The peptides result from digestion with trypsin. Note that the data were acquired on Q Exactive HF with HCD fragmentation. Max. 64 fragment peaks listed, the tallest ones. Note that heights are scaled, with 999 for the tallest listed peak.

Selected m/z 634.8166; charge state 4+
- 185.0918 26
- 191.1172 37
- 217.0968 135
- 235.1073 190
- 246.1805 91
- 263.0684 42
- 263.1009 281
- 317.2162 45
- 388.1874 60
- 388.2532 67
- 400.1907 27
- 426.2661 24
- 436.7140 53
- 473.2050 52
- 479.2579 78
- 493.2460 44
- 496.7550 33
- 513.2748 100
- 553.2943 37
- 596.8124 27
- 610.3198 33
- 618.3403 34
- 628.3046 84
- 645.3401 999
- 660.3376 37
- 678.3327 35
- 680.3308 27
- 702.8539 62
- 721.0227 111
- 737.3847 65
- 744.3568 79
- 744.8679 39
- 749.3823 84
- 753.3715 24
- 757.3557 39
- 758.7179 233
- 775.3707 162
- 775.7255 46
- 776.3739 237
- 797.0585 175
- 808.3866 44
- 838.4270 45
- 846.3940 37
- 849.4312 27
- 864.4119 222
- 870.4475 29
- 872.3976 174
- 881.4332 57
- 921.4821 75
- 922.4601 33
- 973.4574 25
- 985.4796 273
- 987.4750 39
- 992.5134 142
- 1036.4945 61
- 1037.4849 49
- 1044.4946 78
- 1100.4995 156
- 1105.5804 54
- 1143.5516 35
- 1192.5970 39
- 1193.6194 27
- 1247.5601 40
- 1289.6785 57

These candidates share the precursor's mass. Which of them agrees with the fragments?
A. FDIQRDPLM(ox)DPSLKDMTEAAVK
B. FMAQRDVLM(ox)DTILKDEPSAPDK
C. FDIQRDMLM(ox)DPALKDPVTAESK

Which one? A, FDIQRDPLM(ox)DPSLKDMTEAAVK. Matched b and y ion counts: 26 for A, 2 for B and 9 for C.

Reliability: 99%
Fragment assignments: 185.09: int(PS), 235.11: a2, 246.18: y2, 263.07: int(M(ox)D), 263.10: b2, 317.22: y3, 388.19: b6(2+), 388.25: y4, 400.19: int(QRD), 426.27: int(PSLK), 436.71: b7(2+), 473.21: int(DPLM(ox)), 496.76: y9(2+), 513.27: int(DIQR), 553.29: y10(2+), 596.81: y11(2+), 618.34: y6, 645.34: y12(2+), 660.34: b5, 678.33: y18(3+), 702.85: y13(2+), 721.02: y19(3+), 749.38: y7, 757.36: b6-H2O, 758.72: y20(3+), 775.37: b6, 776.37: y14(2+), 797.06: y21(3+), 846.39: y8-H2O, 864.41: y8, 881.43: y16(2+), 992.51: y9, 1105.58: y10, 1247.56: b10, 1289.68: y12